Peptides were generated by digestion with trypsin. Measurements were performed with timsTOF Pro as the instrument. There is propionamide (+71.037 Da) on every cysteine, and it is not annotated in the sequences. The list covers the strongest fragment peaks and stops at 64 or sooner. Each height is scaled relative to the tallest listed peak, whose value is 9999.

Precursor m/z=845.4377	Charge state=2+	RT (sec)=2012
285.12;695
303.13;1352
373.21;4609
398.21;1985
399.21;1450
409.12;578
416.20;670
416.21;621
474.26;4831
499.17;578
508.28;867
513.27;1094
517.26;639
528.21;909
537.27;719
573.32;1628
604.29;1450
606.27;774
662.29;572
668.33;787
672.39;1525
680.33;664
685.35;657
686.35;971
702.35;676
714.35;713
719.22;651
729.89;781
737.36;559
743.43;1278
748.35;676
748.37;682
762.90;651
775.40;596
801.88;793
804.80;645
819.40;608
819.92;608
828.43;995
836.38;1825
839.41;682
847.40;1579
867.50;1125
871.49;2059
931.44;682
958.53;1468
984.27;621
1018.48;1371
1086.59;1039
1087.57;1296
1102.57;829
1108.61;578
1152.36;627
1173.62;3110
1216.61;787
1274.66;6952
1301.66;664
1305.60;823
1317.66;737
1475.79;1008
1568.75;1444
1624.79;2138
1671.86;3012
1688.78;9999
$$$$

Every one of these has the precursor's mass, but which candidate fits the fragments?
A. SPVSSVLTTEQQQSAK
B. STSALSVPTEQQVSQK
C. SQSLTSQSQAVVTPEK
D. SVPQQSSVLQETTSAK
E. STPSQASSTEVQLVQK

Option: C; peptide: SQSLTSQSQAVVTPEK.

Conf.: 99%
Matched peaks:
m/z 373.21: y3+
m/z 474.26: y4+
m/z 573.32: y5+
m/z 672.39: y6+
m/z 743.43: y7+
m/z 871.49: y8+
m/z 958.53: y9+
m/z 1086.59: y10+
m/z 1173.62: y11+
m/z 1274.66: y12+
m/z 303.13: b3+
m/z 416.21: b4+
m/z 517.26: b5+
m/z 604.29: b6+
m/z 1018.48: b10+
m/z 1216.61: b12+
m/z 1317.66: b13+
m/z 285.12: b3-H2O+
m/z 398.21: b4-H2O+
m/z 714.35: b7-H2O+